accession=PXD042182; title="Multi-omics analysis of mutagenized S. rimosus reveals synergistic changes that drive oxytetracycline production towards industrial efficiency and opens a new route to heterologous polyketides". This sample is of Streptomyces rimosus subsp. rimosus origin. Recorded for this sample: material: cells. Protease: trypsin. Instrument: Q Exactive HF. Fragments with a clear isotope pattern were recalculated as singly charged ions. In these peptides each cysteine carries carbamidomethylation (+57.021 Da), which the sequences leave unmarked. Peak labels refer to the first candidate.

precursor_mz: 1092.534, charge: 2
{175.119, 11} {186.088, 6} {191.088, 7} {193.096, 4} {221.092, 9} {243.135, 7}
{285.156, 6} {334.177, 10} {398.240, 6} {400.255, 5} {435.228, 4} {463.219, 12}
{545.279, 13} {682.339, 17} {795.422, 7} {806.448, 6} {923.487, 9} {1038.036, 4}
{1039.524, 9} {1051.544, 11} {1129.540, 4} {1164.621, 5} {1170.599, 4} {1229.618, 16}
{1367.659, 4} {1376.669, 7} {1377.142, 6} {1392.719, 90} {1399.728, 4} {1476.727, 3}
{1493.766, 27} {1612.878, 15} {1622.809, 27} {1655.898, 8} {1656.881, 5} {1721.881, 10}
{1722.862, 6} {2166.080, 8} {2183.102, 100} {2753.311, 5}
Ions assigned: y1 +R at 175.119, y6 at 545.279, y7 +H at 682.339, y8 +I at 795.422, y9 +Q at 923.487, y10 +Q at 1051.544, y11 +L at 1164.621, y13 +PM at 1392.719, y14 +T at 1493.766, y15 +E at 1622.809, y16 +V at 1721.881, b2 +GY at 221.092, b3 +L at 334.177, b4 +E at 463.219, y14-NH3 at 1476.727, a2 at 193.096, a4 at 435.228, int. AN at 186.088, int. LE at 243.135
First choice: GYLEVETPMLQQIHGGANAR 0.90
Modifications: none; Theoretical neutral mass: 2183.0793 Da; Intensity explained: 54%; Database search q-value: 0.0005; Source protein: Lysine--tRNA ligase (lysX1, A0ABY3YUJ0); Location: 800-819; Taxon: Streptomyces rimosus; Measured neutral mass: 2183.053 Da